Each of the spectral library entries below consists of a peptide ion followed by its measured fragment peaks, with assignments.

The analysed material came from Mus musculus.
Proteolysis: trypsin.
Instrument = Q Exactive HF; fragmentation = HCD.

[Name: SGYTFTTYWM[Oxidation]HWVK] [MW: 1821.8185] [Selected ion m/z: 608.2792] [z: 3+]
129.10,18 "y1-H2O";
130.07,9;
130.09,11 "y1-NH3";
136.08,100 "imm. Y";
141.07,5;
143.09,6;
145.06,10 "b2";
147.11,14 "y1";
159.08,4;
159.09,15 "imm. W";
159.11,8;
187.07,4;
187.11,5;
193.10,5;
202.11,22;
215.43,10;
216.12,4;
217.08,6;
221.13,19 "int(TF-CO)";
227.10,5;
237.12,10 "int(YT-CO)";
244.13,13;
244.16,5;
246.18,4 "y2";
247.11,4 "int(YT-H2O)";
249.12,11 "int(TF)";
265.12,4 "int(YT)";
272.13,5;
283.14,4;
284.19,7;
284.68,5;
285.19,7;
301.19,4;
302.27,6;
308.12,6 "b3";
323.06,4;
324.14,5 "int(HW)";
332.16,4;
410.24,4;
432.26,10 "y3";
485.29,5;
530.27,10;
533.25,5 "y7++";
566.37,7;
569.32,9 "y4";
582.29,4;
596.28,4;
599.33,4;
634.30,10 "y9++";
644.31,6;
675.85,4;
693.33,4;
707.83,6 "y10++";
716.35,7 "y5";
749.34,4;
758.36,8 "y11++";
838.43,4 "y6-CH4SO";
860.50,5;
902.44,9 "y6";
1001.50,5 "y7-CH4SO";
1065.49,11 "y7";
1066.48,5;
1166.54,6 "y8";
1267.59,5 "y9"
Conf.: very strong, 98%